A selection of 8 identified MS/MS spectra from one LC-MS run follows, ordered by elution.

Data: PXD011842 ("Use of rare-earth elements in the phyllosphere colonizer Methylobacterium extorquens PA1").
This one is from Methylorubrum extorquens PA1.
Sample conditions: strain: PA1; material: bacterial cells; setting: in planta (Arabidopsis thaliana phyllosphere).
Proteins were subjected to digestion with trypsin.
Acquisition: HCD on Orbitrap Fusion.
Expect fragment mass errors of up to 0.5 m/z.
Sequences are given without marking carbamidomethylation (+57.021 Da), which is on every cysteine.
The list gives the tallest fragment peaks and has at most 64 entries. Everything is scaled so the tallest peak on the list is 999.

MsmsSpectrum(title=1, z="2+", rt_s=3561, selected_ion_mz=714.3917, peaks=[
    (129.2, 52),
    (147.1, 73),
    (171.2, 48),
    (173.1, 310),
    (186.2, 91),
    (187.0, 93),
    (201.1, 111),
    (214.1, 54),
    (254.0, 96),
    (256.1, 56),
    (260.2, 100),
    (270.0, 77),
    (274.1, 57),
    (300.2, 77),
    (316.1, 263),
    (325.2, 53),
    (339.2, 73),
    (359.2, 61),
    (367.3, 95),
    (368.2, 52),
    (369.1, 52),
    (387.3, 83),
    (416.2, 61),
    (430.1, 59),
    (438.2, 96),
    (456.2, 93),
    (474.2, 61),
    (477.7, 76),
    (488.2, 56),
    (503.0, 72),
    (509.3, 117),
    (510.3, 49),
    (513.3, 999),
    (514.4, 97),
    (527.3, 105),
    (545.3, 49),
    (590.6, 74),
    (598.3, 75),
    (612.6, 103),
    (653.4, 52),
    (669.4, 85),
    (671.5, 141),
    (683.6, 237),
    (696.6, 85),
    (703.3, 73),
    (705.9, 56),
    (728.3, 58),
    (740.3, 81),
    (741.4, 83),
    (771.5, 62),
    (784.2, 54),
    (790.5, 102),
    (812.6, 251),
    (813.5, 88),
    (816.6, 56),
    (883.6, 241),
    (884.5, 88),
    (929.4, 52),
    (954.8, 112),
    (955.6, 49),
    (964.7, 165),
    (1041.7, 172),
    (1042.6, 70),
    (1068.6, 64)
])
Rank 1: SIDASAAEAVPGVIK
Assignment confidence: near certain, 99%
Calculated mass: 1426.7668 Da; Mass error: +1.5 ppm
Annotated peaks:
y1: 147.1
y2: 260.2
y4: 416.2
y5: 513.3
y6: 612.6
y7: 683.6
y8: 812.6
y9: 883.6
y10: 954.8
y11: 1041.7
b2: 201.1
b3: 316.1
b4: 387.3
b5: 474.2
b6: 545.3
b9: 816.6
y1-H2O: 129.2
b5-H2O: 456.2
b6-H2O: 527.3
b7-H2O: 598.3
a2: 173.1
y5 isotope: 514.4
y8 isotope: 813.5
y9 isotope: 884.5
y11 isotope: 1042.6

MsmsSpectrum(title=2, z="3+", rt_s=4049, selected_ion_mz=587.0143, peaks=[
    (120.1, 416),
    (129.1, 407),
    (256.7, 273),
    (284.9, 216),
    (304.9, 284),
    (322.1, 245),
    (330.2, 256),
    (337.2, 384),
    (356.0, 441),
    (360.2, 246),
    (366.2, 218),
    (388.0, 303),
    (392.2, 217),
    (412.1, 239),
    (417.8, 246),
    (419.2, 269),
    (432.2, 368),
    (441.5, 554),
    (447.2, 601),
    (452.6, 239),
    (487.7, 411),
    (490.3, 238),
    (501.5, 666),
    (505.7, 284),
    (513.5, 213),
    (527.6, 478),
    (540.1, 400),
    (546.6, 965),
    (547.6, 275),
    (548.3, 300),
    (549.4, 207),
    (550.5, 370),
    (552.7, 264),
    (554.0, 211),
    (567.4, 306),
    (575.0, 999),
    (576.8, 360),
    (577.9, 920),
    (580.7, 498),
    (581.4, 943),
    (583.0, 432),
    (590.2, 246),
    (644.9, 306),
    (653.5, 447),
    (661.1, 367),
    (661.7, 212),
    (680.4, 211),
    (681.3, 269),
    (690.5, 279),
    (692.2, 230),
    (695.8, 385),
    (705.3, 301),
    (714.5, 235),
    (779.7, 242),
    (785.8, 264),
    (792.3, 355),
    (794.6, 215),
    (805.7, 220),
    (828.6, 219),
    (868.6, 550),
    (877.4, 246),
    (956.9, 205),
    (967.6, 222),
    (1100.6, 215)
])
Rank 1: KPIDIFAPAFIVSGKR
Assignment confidence: near certain, 99%
Calculated mass: 1758.0192 Da; Mass error: +1.0 ppm
Annotated peaks:
y3: 360.2
y4: 447.2
y5: 546.6
y6^2: 330.2
y8: 877.4
y9^2: 487.7
y12^2: 653.5
b5: 567.4
b6: 714.5
b10: 1100.6
b3-NH3: 322.1
imm(F): 120.1
y5 isotope: 547.6

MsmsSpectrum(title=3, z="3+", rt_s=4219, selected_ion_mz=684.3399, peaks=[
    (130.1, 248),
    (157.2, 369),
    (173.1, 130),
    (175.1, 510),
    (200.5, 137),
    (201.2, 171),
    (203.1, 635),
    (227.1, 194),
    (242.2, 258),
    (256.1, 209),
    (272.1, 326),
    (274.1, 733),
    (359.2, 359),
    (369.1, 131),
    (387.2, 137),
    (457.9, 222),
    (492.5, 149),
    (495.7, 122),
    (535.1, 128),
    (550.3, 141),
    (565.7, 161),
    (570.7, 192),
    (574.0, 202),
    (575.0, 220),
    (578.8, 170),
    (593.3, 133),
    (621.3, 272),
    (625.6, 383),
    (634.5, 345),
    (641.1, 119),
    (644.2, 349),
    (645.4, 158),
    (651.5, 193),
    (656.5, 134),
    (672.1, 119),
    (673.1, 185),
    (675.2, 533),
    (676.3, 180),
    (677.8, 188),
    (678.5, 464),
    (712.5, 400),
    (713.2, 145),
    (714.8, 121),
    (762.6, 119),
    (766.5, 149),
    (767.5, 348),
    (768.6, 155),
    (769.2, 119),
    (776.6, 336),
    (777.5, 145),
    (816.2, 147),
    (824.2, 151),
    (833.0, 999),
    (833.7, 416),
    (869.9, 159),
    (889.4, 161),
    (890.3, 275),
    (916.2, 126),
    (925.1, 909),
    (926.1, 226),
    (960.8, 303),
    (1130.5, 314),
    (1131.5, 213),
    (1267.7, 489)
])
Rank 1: MAAILQGVHSNYDTDLFR
Assignment confidence: near certain, 99%
Calculated mass: 2049.9942 Da; Mass error: +1.8 ppm
Annotated peaks:
y1: 175.1
y4: 550.3
y5: 651.5
y9: 1130.5
y9^2: 565.7
y10: 1267.7
y10^2: 634.5
y12^2: 712.5
y13^2: 776.6
y14^2: 833.0
y15^2: 889.4
y15^3: 593.3
y16^2: 925.1
y17^2: 960.8
b2: 203.1
b3: 274.1
b4: 387.2
y1-H2O: 157.2
b3-H2O: 256.1
b4-H2O: 369.1
a4: 359.2
y6 or b8-H2O: 766.5
y13-H2O^2 or b8-NH3: 767.5
prec-H2O^3: 678.5
y9 isotope: 1131.5

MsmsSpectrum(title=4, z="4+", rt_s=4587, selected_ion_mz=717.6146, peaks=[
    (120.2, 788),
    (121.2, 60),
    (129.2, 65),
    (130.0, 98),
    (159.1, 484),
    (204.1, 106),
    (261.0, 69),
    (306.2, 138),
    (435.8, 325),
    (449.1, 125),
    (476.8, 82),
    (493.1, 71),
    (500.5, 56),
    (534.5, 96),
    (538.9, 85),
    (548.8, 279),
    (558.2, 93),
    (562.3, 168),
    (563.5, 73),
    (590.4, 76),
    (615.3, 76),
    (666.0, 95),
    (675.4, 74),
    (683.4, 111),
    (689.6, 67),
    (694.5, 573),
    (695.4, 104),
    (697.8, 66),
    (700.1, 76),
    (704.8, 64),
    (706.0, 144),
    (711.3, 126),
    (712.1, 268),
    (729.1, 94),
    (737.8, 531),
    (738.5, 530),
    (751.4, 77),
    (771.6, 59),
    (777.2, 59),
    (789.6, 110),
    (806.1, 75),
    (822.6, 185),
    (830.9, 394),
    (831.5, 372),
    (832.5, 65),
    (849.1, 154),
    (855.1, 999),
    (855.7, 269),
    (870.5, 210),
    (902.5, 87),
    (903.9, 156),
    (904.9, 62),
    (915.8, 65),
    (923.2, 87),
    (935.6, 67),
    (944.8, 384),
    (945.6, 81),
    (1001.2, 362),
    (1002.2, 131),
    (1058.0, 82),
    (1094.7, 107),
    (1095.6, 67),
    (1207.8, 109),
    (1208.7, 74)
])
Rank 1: TGFPVDHIIGGIWSGSEEDVRPAGSVGK
Assignment confidence: near certain, 99%
Calculated mass: 2866.4250 Da; Mass error: +1.5 ppm
Annotated peaks:
y2: 204.1
y7: 615.3
y8: 771.6
y9: 870.5
y9^2: 435.8
y13^2: 666.0
y14^2: 694.5
y15^2: 737.8
y16^2: 830.9
y19^2: 944.8
y20^2: 1001.2
y21^2: 1058.0
y22^3: 751.4
y23^3: 789.6
y25^3: 855.1
y26^3: 903.9
b3: 306.2
b11: 1094.7
b12: 1207.8
y1-NH3: 130.0
y19-H2O^2: 935.6
imm(F): 120.2
b11 isotope: 1095.6
b12 isotope: 1208.7

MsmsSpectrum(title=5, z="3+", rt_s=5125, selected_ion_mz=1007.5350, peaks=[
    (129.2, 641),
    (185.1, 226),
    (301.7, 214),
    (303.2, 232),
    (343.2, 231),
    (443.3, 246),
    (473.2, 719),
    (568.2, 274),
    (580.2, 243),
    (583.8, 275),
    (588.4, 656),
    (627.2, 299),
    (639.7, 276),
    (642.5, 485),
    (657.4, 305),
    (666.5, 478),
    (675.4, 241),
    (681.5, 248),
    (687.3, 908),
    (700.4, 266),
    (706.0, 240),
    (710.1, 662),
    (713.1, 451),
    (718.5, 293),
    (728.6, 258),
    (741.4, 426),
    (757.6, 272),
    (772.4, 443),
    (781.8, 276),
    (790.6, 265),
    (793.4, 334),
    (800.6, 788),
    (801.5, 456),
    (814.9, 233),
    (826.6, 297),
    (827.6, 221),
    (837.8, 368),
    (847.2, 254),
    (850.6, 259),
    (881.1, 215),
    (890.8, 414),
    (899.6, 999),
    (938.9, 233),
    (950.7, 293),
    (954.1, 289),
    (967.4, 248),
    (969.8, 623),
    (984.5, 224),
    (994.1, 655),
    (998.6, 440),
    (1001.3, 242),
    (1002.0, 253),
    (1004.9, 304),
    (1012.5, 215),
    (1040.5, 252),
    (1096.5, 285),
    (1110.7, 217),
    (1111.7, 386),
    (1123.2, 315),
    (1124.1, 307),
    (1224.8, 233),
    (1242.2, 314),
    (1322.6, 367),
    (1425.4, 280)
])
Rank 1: VKPEPGGTGTDAVIAEGLSGGEVVIVDGLQR
Assignment confidence: very likely, 90%
Calculated mass: 3019.5826 Da; Mass error: +0.2 ppm
Annotated peaks:
y2: 303.2
y4: 473.2
y5: 588.4
y6: 687.3
y7: 800.6
y8: 899.6
y9: 998.6
y16^2: 814.9
b14: 1322.6
b17^2: 790.6
b18^2: 847.2
b19^2: 890.8
y12-NH3: 1224.8
b12 or y10-NH3: 1110.7
y7 isotope: 801.5

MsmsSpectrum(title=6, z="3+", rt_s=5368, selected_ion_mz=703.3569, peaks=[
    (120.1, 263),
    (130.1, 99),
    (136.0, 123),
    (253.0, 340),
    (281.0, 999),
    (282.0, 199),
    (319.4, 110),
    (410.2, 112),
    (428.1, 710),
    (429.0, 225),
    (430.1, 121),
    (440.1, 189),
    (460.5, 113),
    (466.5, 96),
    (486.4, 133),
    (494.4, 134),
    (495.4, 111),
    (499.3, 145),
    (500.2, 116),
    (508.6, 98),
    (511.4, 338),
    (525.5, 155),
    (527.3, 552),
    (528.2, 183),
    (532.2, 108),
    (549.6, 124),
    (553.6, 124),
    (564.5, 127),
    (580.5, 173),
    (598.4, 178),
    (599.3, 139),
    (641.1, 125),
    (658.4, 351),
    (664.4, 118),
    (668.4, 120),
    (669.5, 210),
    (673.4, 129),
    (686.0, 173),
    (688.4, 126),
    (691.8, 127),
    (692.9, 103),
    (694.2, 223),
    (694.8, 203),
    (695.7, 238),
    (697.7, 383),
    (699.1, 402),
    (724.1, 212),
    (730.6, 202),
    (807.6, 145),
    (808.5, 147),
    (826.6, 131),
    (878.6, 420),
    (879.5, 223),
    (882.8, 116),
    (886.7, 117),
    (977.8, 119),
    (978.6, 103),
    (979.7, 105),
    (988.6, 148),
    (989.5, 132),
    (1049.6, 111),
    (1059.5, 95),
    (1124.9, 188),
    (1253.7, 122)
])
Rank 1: FRLEAIEEAYDLFAHQR
Assignment confidence: near certain, 99%
Calculated mass: 2107.0487 Da; Mass error: +0.1 ppm
Annotated peaks:
y3: 440.1
y4: 511.4
y5: 658.4
y7: 886.7
y8: 1049.6
y8^2: 525.5
y11^3: 460.5
b6: 730.6
b8: 988.6
b9: 1059.5
b11^2: 669.5
prec-H2O^3: 697.7
imm(F): 120.1
imm(Y): 136.0

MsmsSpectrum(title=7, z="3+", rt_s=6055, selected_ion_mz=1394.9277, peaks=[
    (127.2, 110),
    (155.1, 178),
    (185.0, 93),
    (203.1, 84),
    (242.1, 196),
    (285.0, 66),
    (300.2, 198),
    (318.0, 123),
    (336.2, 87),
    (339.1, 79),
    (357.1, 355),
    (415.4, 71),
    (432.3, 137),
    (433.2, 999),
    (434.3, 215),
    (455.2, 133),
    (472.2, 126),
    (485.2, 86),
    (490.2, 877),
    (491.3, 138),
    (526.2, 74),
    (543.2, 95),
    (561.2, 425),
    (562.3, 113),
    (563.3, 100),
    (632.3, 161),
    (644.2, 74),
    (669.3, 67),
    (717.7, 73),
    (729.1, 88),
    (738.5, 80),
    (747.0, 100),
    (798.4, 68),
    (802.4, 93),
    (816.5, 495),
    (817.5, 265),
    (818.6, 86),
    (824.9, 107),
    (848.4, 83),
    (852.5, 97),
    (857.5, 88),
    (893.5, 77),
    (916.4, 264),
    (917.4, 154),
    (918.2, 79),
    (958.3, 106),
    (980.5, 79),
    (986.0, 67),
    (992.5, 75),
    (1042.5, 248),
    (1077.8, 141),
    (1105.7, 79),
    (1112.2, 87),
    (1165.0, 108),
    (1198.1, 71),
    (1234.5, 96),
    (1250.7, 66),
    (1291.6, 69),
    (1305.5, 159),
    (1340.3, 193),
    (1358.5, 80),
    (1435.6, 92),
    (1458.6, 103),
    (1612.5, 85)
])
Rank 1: AM[Oxidation]GRPDSANPYEAGSQESLDWLEGFTADEPEPSAAGPSDD
Assignment confidence: very likely, 90%
Calculated mass: 4181.7556 Da; Mass error: +1.3 ppm
Annotated peaks:
y3: 336.2
y4: 433.2
y5: 490.2
y6: 561.2
y7: 632.3
y9: 816.5
y11: 1042.5
y15: 1458.6
b4: 432.3
b6: 644.2
b8: 802.4
b9: 916.4
b12: 1305.5
b16^2: 824.9
y5-H2O: 472.2
y6-H2O: 543.2
y9-H2O: 798.4
b7-H2O^2: 357.1
b13-H2O: 1358.5
y4 isotope: 434.3
y5 isotope: 491.3
y6 isotope: 562.3
y9 isotope: 817.5
b9 isotope: 917.4

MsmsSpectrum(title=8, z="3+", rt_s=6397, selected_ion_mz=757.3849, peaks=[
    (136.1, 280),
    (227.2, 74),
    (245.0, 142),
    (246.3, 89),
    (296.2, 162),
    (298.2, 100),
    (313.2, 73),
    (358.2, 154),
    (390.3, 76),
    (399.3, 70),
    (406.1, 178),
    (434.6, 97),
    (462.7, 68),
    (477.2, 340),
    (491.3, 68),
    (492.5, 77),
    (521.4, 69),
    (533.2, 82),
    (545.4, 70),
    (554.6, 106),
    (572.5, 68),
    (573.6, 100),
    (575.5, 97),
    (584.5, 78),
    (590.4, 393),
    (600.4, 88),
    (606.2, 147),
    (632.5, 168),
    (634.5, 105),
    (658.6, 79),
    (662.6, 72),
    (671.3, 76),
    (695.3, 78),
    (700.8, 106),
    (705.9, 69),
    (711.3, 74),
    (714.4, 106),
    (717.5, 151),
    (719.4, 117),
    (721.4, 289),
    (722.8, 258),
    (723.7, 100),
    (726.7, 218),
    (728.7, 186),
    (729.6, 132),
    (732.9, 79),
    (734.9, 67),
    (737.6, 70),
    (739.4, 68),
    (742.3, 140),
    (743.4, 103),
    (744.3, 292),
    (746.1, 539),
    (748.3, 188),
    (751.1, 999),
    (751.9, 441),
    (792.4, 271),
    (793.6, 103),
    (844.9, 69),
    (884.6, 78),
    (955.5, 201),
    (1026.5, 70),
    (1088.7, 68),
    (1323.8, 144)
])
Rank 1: VTLYLPM[Oxidation]IPEAAYAMLACAR
Assignment confidence: very likely, 90%
Calculated mass: 2269.1309 Da; Mass error: +0.9 ppm
Annotated peaks:
y2: 246.3
y3: 406.1
y4: 477.2
y6: 721.4
y7: 792.4
y8: 955.5
y12: 1323.8
y12^2: 662.6
b12^2: 658.6
b5 or y5: 590.4
prec-H2O^3: 751.1
imm(Y): 136.1
y7 isotope: 793.6